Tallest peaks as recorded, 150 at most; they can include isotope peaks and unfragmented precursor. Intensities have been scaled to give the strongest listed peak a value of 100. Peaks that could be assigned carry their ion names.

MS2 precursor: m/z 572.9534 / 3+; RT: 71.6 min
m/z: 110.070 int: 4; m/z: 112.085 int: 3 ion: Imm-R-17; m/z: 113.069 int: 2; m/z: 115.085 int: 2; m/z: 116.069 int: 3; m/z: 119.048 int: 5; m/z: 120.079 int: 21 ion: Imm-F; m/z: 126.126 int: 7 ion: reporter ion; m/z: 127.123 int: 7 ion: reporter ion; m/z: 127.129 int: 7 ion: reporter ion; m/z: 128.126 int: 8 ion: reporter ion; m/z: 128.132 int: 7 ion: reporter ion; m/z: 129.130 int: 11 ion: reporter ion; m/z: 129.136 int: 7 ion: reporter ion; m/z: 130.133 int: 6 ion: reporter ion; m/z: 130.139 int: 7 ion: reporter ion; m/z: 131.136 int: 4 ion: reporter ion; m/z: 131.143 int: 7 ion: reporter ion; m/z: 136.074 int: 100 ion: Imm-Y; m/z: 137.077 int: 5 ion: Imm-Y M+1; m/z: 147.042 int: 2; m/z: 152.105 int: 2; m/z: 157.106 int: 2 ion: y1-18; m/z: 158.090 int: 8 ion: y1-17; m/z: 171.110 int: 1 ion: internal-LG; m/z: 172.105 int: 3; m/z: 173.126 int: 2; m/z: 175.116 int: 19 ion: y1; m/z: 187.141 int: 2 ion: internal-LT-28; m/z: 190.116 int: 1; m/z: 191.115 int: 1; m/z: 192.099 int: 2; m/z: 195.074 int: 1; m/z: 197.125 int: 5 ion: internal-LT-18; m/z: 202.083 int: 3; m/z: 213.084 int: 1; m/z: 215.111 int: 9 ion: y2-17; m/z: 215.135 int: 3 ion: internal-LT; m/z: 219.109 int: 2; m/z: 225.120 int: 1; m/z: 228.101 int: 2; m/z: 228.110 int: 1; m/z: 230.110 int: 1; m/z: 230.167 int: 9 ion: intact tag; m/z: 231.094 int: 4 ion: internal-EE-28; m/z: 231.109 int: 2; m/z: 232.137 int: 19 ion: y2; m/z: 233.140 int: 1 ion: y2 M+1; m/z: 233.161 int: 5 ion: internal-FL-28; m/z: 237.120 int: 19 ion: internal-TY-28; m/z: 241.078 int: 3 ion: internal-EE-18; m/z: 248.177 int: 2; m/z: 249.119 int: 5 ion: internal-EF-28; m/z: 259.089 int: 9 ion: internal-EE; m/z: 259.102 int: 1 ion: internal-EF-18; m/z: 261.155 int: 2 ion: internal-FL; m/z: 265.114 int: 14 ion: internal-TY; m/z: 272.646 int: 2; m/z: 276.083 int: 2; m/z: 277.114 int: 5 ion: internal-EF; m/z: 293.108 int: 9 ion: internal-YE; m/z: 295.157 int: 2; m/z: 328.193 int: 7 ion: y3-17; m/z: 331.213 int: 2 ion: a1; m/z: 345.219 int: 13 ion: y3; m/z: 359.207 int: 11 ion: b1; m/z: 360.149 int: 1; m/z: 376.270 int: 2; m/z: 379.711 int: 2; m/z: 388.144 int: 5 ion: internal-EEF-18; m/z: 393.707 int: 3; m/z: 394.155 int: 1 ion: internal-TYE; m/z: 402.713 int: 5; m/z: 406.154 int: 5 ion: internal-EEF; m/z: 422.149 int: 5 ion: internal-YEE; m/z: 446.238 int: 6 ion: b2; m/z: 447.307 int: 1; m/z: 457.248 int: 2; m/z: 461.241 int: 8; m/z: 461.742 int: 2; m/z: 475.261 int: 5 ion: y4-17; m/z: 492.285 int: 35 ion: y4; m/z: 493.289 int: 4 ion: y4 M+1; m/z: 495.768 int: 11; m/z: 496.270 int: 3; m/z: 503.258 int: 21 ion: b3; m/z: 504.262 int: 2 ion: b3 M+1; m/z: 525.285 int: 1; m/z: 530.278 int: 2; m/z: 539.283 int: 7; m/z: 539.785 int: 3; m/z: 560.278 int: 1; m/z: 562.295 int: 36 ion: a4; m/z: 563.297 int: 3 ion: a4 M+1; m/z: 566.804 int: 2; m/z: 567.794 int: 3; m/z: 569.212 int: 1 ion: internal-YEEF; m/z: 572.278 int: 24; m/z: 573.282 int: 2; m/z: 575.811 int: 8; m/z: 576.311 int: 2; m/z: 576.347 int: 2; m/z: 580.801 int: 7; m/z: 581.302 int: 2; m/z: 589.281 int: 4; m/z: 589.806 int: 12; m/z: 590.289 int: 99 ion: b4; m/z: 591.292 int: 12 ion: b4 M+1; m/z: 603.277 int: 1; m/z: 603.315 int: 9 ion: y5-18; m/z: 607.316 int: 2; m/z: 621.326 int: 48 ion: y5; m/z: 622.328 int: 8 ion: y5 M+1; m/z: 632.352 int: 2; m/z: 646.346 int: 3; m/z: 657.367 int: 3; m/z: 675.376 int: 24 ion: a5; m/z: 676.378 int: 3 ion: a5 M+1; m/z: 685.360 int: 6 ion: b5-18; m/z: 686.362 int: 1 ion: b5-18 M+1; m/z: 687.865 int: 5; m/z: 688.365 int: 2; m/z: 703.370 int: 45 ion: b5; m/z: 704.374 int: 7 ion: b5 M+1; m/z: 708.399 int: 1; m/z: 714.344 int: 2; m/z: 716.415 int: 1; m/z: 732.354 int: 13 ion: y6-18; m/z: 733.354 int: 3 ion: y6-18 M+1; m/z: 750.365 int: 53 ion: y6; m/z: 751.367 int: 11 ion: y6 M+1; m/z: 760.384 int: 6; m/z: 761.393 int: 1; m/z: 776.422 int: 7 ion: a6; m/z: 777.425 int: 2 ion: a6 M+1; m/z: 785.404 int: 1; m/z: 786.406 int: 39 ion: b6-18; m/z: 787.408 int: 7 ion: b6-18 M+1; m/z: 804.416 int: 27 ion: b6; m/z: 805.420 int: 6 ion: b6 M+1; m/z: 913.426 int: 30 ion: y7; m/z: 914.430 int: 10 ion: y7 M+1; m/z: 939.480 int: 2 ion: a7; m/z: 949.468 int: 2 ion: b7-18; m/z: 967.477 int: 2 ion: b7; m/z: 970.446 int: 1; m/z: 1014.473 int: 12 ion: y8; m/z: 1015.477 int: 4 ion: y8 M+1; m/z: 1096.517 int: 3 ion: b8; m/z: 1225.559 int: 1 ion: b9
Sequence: [TMT6plex]-ESGSLTYEEFLGR (confidence 99%)
Mods: a TMT 6/10/11-plex tag on the N-terminus
Formula: C73[13C]4H118N17[15N]O26
Monoisotopic mass: 1715.8569 Da
Matched intensity: 83%
Bonds covered: 12 of 12
Species: Mus musculus
Residues the ladder does not order: none

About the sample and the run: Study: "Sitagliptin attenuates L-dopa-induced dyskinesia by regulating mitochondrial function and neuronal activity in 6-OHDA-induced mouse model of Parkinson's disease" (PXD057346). Organism(s): Mus musculus. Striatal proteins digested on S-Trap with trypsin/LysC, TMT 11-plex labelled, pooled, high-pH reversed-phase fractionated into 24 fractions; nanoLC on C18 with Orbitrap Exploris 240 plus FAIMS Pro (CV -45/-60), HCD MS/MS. Sample conditions: run type: fraction series; material: striatum; mixed conditions: vehicle + L-dopa and sitagliptin + L-dopa; fraction: fraction 09. Cleaved with trypsin. The fragmentation method was HCD, and the measurements were made on Orbitrap Exploris 240.